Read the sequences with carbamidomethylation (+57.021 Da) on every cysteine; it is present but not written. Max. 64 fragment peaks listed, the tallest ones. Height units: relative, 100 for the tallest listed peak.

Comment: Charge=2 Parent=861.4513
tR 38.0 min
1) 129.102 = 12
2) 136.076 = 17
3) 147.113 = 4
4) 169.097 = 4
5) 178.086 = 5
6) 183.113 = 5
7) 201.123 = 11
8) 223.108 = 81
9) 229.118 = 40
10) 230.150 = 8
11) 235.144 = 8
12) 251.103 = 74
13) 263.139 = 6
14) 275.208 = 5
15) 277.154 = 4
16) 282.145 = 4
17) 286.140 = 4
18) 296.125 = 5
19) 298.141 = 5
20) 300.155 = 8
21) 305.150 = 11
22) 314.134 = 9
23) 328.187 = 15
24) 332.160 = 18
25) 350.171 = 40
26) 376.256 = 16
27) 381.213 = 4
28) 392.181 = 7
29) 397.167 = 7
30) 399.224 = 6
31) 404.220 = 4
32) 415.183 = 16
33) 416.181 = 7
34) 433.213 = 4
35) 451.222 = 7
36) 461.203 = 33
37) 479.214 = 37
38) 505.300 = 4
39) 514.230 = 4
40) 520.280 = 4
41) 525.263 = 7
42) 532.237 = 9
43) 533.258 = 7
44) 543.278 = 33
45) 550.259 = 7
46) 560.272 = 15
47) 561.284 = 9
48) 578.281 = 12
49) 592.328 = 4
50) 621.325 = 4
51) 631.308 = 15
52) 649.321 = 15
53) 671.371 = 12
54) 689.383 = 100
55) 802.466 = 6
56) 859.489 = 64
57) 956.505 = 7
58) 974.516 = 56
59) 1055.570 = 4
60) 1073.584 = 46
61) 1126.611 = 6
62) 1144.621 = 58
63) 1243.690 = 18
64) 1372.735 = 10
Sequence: SYVEVAVDGLPSETKK - secure, 99%
PTMs: none
Molecular formula: C76H124N18O27
Theoretical neutral mass: 1720.8883 Da
Precursor mass error: -0.2 ppm
Matched intensity: 90%
Backbone bonds with an ion: 14 of 15
Measured neutral mass: 1720.888 Da
Residues the ladder does not order: S1-Y2
Assignments: 689.383 y6, 223.108 a2, 251.103 b2, 859.489 y8, 1144.621 y11, 974.516 y9, 1073.584 y10, 229.118 internal VE, 350.171 b3, 479.214 b4, 543.278 internal PSETK, 461.203 b4-18, 332.160 b3-18, 1243.690 y12, 136.076 Imm-Y, 376.256 y3, 415.183 internal PSET, 560.272 b5-18, 631.308 b6-18, 328.187 internal VEV, 649.321 b6, 671.371 y6-18, 129.102 y1-18, 578.281 b5, 201.123 internal VE-28, 1372.735 y13, 314.134 internal PSE, 235.144 internal YV-28, 300.155 internal EVA, 230.150 internal TK, 451.222 a4, 392.181 internal YVE, 956.505 y9-18, 1126.611 y11-18, 802.466 y7, 263.139 internal YV, 399.224 internal VEVA, 296.125 internal PSE-18, 275.208 y2, 282.145 internal EVA-18, 592.328 y5, 1055.570 y10-18, 286.140 internal AVD, 147.113 y1, 505.300 y4, 621.325 a6

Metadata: The sample under study is from Homo sapiens. MS2 fragmentation method: HCD.